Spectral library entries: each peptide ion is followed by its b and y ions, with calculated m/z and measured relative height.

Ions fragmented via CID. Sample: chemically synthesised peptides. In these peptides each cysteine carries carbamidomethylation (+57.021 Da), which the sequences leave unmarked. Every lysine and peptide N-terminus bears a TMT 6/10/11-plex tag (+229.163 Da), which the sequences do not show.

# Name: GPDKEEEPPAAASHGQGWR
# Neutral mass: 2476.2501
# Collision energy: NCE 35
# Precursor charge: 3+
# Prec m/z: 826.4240
m/z  intensità  assegnazione
287.192  2  b1
361.198  1  y2
418.220  2  y3
428.768  2  b4++
485.236  1  y9++
493.290  11  b5++
499.271  31  b3
520.755  1  y10++
546.278  2  y4
557.811  26  b6++
569.281  9  y11++
603.300  9  y5
617.807  54  y12++
622.332  100  b7++
670.859  28  b8++
682.329  1  y13++
719.385  4  b9++
740.359  6  y6
746.850  2  y14++
754.904  15  b10++
790.422  16  b11++
811.371  4  y15++
869.457  5  b13++
898.428  8  y8
937.986  2  b14++
966.497  3  b15++
969.465  7  y9
985.572  1  b5
990.000  55  y16++
1030.526  3  b16++
1040.502  5  y10
1059.037  3  b17++
1096.040  7  y18++
1114.615  5  b6
1137.555  15  y11
1152.077  12  b18++
1234.608  45  y12
1243.657  23  b7
1363.650  6  y13
1492.693  3  y14

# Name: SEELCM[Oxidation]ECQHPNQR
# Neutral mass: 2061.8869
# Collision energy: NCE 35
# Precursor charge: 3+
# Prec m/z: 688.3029
m/z  intensità  assegnazione
326.170  4  y5++
417.220  4  y3
470.214  8  y7++
514.273  100  y4
575.287  19  b3
608.253  4  y9++
651.332  27  y5
744.811  8  y11++
775.318  46  b10++
779.391  8  y6
848.402  15  b5
880.866  4  b12++
939.421  8  y7
944.895  8  b13++
995.438  4  b6
1068.464  4  y8
1124.480  8  b7
1412.569  12  b9

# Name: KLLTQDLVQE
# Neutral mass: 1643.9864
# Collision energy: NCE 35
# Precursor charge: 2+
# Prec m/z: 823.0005
m/z  intensità  assegnazione
276.119  2  y2
521.855  5  b5++
579.368  97  b6++
587.428  4  b1
635.910  82  b7++
685.445  100  b8++
700.512  4  b2
749.474  79  b9++
813.596  10  b3
914.644  4  b4
1042.703  5  b5
1157.729  8  b6
1270.813  11  b7
1369.882  26  b8

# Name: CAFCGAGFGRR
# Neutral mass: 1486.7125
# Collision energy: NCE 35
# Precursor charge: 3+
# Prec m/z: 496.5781
m/z  intensità  assegnazione
175.119  13  y1
194.624  2  y3++
268.159  6  y4++
296.669  8  y5++
331.220  3  y2
332.188  10  y6++
360.699  11  y7++
388.242  8  y3
390.201  11  b1
440.714  13  y8++
461.238  100  b2
514.248  10  y9++
535.310  8  y4
549.767  16  y10++
592.331  14  y5
608.306  38  b3
657.308  29  b10++
663.369  10  y6
720.390  7  y7
768.337  8  b4
825.359  16  b5
880.421  1  y8
896.396  4  b6
953.417  4  b7

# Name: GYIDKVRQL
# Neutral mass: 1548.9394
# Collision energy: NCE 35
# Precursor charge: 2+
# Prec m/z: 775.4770
m/z  intensità  assegnazione
287.192  5  b1
416.262  4  y3
436.798  31  y5++
450.255  11  b2
494.311  2  y6++
515.330  5  y4
518.316  4  b5++
550.853  1  y7++
563.339  7  b3
567.850  7  b6++
632.385  8  y8++
645.900  30  b7++
678.366  100  b4
709.930  13  b8++
872.588  89  y5
987.615  11  y6
1035.624  5  b5
1100.699  8  y7
1134.692  4  b6
1263.762  4  y8

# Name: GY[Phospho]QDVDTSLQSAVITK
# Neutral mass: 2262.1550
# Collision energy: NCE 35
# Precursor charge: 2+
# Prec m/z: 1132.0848
m/z  intensità  assegnazione
376.276  24  y1
477.323  44  y2
530.221  4  b2
590.407  43  y3
658.280  8  b3
689.476  21  y4
760.513  14  y5
773.307  66  b4
803.448  2  y13++
847.545  31  y6
872.375  23  b5
975.604  21  y7
987.402  100  b6
988.993  3  y15++
1088.450  17  b7
1175.720  18  y9
1276.767  78  y10
1288.566  4  b9
1391.794  22  y11
1416.625  19  b10
1490.863  41  y12
1503.657  2  b11
1574.694  10  b12
1605.890  8  y13
1673.762  55  b13
1733.948  2  y14
1786.846  16  b14
1887.894  1  b15
1976.978  1  y15

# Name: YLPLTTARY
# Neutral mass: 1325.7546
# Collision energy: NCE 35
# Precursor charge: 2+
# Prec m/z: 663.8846
m/z  intensità  assegnazione
338.182  2  y2
393.234  54  b1
409.219  3  y3
506.318  69  b2
510.267  3  y4
573.348  69  b8++
603.370  2  b3
611.315  6  y5
716.454  23  b4
724.399  3  y6
817.502  17  b5
821.452  100  y7
918.550  8  b6
934.536  39  y8
989.587  10  b7

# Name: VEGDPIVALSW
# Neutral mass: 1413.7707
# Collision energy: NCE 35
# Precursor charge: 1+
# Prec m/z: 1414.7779
m/z  intensità  assegnazione
458.281  7  b2
515.303  3  b3
630.330  100  b4
727.382  5  b5
785.456  3  y7
840.466  29  b6
939.535  44  b7
1010.572  51  b8
1123.656  63  b9
1210.688  37  b10

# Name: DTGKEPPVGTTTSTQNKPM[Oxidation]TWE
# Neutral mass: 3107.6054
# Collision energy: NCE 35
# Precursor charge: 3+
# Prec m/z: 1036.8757
m/z  intensità  assegnazione
345.197  9  b1
430.766  6  b4++
435.187  1  y3
446.245  1  b2
495.287  44  b5++
503.266  2  b3
543.813  11  b6++
592.340  5  b7++
641.874  17  b8++
670.385  10  b9++
679.276  24  y5
720.909  7  b10++
771.432  17  b11++
821.956  10  b12++
834.909  4  y12++
860.524  7  b4
865.472  17  b13++
885.432  4  y13++
913.943  1  y14++
915.996  6  b14++
963.477  4  y15++
980.025  15  b15++
989.567  46  b5
1060.530  12  y17++
1086.620  11  b6
1150.576  13  y7
1215.676  100  b17++
1264.202  1  b18++
1278.635  7  y8
1282.741  10  b8
1332.191  2  y20++
1337.720  5  b19++
1339.762  4  b9
1379.683  7  y9
1382.715  12  y21++
1388.244  2  b20++
1440.810  6  b10
1466.715  7  y10
1541.858  2  b11
1567.762  4  y11
1642.905  1  b12
1668.810  2  y12
1729.937  1  b13
1826.879  4  y14

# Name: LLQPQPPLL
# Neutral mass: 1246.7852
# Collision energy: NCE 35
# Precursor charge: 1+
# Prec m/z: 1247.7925
m/z  intensità  assegnazione
439.292  26  y4
456.338  13  b2
584.397  67  b3
664.403  24  y6
681.450  4  b4
792.461  4  y7
809.508  100  b5
905.545  1  y8
906.561  5  b6
1003.614  1  b7
1116.698  24  b8

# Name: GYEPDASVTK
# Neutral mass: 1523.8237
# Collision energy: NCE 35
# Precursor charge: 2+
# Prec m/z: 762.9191
m/z  intensità  assegnazione
287.192  8  b1
376.276  16  y1
450.255  21  b2
477.323  25  y2
576.392  10  y3
579.298  97  b3
663.424  14  y4
676.350  2  b4
734.461  98  y5
791.377  94  b5
849.488  4  y6
862.414  9  b6
946.541  100  y7
949.446  10  b7
1048.515  10  b8
1075.583  13  y8
1149.562  8  b9
1238.647  5  y9

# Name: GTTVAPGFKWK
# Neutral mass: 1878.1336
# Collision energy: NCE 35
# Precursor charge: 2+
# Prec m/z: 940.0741
m/z  intensità  assegnazione
287.192  2  b1
376.276  18  y1
388.239  2  b2
489.287  24  b3
562.355  10  y2
588.355  44  b4
610.881  13  y6++
646.400  5  y7++
659.393  82  b5
695.934  4  y8++
746.458  13  y9++
752.440  10  b10++
796.982  21  y10++
813.467  6  b7
919.613  16  y3
960.535  7  b8
1066.681  7  y4
1123.703  8  y5
1220.756  100  y6
1291.793  47  y7
1317.793  8  b9
1390.861  6  y8
1491.909  3  y9
1503.872  10  b10